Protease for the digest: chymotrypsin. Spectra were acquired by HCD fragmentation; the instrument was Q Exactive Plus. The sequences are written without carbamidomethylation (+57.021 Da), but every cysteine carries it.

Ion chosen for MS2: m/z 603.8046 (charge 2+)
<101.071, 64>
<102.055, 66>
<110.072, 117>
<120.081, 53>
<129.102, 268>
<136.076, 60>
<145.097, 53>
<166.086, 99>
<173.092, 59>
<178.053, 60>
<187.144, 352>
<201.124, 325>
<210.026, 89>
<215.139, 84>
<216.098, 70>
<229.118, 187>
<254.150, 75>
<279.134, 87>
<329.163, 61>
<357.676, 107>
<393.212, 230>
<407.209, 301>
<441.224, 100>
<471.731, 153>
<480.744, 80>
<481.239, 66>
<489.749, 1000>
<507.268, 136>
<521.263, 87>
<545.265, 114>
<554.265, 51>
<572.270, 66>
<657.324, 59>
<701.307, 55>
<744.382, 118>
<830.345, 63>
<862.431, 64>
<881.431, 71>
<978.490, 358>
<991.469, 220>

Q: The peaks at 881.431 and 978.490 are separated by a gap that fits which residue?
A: A difference of 97.059 is observed; it matches proline (P), residue mass 97.053.

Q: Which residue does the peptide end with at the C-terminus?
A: F, phenylalanine.

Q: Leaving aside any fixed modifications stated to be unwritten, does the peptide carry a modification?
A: No reportable modification.

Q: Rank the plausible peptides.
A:
1) VEPHRHEGVF, 99%

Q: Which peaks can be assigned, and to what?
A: 102.055 E immonium, 110.072 H immonium, 120.081 F immonium, 166.086 y1, 201.124 a2, 229.118 b2, 441.224 y7++, 471.731 b8++, 480.744 y8-H2O++, 481.239 y8-NH3++, 489.749 y8++, 521.263 b9++, 545.265 y9-H2O++, 554.265 y9++, 657.324 int(PHRHE), 744.382 y6, 881.431 y7, 978.490 y8

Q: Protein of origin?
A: RNA 2'-O-methyltransferase FBLL1 (FBLL1, A6NHQ2), residues 100 to 109; number of other genes with the same peptide: 1.

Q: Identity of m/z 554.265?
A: m/z 554.265 is identified as y9++, representing the last 9 residues (EPHRHEGVF), charge 2+.